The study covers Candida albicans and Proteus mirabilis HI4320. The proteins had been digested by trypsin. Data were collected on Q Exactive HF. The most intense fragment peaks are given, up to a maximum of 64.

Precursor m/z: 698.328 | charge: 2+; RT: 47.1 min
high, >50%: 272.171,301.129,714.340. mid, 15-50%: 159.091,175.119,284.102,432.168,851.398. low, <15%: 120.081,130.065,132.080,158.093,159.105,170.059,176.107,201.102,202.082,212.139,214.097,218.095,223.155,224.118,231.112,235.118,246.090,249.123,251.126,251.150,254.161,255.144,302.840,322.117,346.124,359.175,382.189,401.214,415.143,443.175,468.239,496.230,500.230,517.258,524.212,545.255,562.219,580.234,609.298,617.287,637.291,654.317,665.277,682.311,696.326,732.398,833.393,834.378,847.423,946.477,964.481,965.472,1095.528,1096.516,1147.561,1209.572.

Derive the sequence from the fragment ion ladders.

The 2+ precursor at m/z 698.328 corresponds to a neutral mass of 1394.641 Da.

Reading from the C-terminal end, the y series starts at water plus a proton (19.018):
y1 175.119: +156.101 = R
y2 272.171: +97.052 = P
y3 401.214: +129.043 = E
y5 617.287: +216.073 = a gap that may be D + T, or E + S (this step gives no order)
y6 714.340: +97.053 = P
y7 851.398: +137.058 = H
y8 964.481: +113.083 = L/I
y9 1095.528: +131.047 = M
y10 1209.572: +114.044 = N
Taking the last y ion from MH+ leaves 186.08 = W

b ladder (N-terminus first), start = proton (1.007):
b2 301.129: +300.122 = a gap that may be H + Y, or N + W (this step gives no order)
b3 432.168: +131.039 = M
b4 545.255: +113.087 = L/I
b5 682.311: +137.056 = H

Putting the steps together: WNMLHP[gap 216.073]EPR. This is not a full sequence. Read L as L or I.

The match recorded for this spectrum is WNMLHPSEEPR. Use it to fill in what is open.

216.073 = SE (calculated 216.075)
Calculated mass 1394.640 Da; observed 1394.641 Da.

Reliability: 0.99
Peak labels:
| m/z | ion |
|---|---|
| 158.093 | y1-NH3 |
| 159.091 | immonium W |
| 175.119 | y1 |
| 218.095 | NM-CO internal |
| 223.155 | LH-CO internal |
| 235.118 | HP internal |
| 246.090 | NM internal |
| 251.150 | LH internal |
| 254.161 | y2-H2O |
| 255.144 | y2-NH3 |
| 272.171 | y2 |
| 284.102 | b2-NH3 |
| 301.129 | b2 |
| 346.124 | SEE internal |
| 359.175 | NML internal |
| 382.189 | MLH internal |
| 401.214 | y3 |
| 415.143 | b3-NH3 |
| 432.168 | b3 |
| 443.175 | PSEE internal |
| 496.230 | NMLH internal |
| 517.258 | a4 |
| 545.255 | b4 |
| 617.287 | y5 |
| 654.317 | a5 |
| 682.311 | b5 |
| 696.326 | y6-H2O |
| 714.340 | y6 |
| 833.393 | y7-H2O |
| 834.378 | y7-NH3 |
| 851.398 | y7 |
| 946.477 | y8-H2O |
| 964.481 | y8 |
| 1095.528 | y9 |
| 1209.572 | y10 |